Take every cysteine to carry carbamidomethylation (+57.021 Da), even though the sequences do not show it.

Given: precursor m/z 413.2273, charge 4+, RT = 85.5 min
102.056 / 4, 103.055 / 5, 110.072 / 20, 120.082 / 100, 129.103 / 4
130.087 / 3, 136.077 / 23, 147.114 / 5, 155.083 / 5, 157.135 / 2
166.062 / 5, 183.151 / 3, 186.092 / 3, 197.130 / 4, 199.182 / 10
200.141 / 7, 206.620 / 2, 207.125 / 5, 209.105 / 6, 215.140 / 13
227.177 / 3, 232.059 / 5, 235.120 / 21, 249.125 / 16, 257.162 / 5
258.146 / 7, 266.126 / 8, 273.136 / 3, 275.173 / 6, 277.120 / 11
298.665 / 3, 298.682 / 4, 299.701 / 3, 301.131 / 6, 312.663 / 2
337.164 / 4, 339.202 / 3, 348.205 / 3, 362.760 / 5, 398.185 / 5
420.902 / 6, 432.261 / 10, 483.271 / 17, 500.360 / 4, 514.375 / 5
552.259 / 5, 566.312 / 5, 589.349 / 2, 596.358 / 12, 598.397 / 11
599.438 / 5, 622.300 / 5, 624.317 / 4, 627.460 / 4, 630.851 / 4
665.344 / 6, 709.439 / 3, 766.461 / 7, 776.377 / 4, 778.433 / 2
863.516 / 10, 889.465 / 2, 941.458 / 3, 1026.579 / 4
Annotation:
147.11  y1 +K
275.17  y2 +Q
206.62  y3++ +H
483.27  y4 +A
596.36  y5 +L
298.68  y5++
709.44  y6 +L
766.46  y7 +G
863.52  y8 +P
432.26  y8++
1026.58  y9 +Y
630.85  y11++ +PH
420.90  y11+++
277.12  b2 +FE
624.32  b5 +LPH
312.66  b5++
941.46  b8 +YPG
129.10  y1-H2O
130.09  y1-NH3
257.16  y2-H2O
258.15  y2-NH3
249.13  a2
155.08  int. PG
199.18  int. LL-CO
207.13  int. PH-CO
209.11  int. AH
227.18  int. LL
235.12  int. PH
266.13  int. HQ
273.14  int. HY-CO
301.13  int. HY
337.16  int. AHQ
348.21  int. LPH
398.19  int. PHY
552.26  int. PHYPG
589.35  int. PGLLAH
665.34  int. PHYPGL
102.06  immonium E
110.07  immonium H
120.08  immonium F
136.08  immonium Y
Top candidate: FELPHYPGLLAHQK
Assignment confidence: near certain
Could also be: none
Modifications: none
Precursor mass error: +4.6 ppm
Bond coverage: 11 of 13
Protein match: Mucin-7 (MUC7, Q8TAX7)
Location: 43-56
Protein's organism: Homo sapiens
Measured neutral mass: 1648.880 Da
Order not shown by the fragments: F1-E2, P4-H5

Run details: The material is from Homo sapiens. Sample conditions: material: saliva; clinical group: healthy. The peptide ions were fragmented by HCD.